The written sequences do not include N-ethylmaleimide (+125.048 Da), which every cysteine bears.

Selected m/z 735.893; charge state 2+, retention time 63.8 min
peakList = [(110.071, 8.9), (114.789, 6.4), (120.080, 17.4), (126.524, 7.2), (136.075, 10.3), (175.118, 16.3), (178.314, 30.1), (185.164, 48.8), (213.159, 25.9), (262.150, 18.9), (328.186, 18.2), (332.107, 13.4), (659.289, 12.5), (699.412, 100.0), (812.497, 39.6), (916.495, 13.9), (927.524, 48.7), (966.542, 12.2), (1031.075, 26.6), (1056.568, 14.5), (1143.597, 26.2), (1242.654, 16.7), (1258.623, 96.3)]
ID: IVDSEDLPLNISR, high, 99%
Share of listed intensity explained: 76%
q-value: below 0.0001
Precursor neutral mass: 1469.771 Da
Annotated peaks: 175.12 [y1], 185.16 [a2], 213.16 [b2], 262.15 [y2], 328.19 [b3], 332.11 [internal DSE], 659.29 [b6], 699.41 [y6], 812.50 [y7], 927.52 [y8], 1056.57 [y9], 1143.60 [y10], 1258.62 [y11]

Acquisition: The study's record names Yarrowia lipolytica and Rhodotorula toruloides. Sample conditions: strain: IFO0880; material: cells; method: label-free data-dependent acquisition, Orbitrap Fusion Lumos. The digestion used trypsin. Spectra were acquired by HCD fragmentation.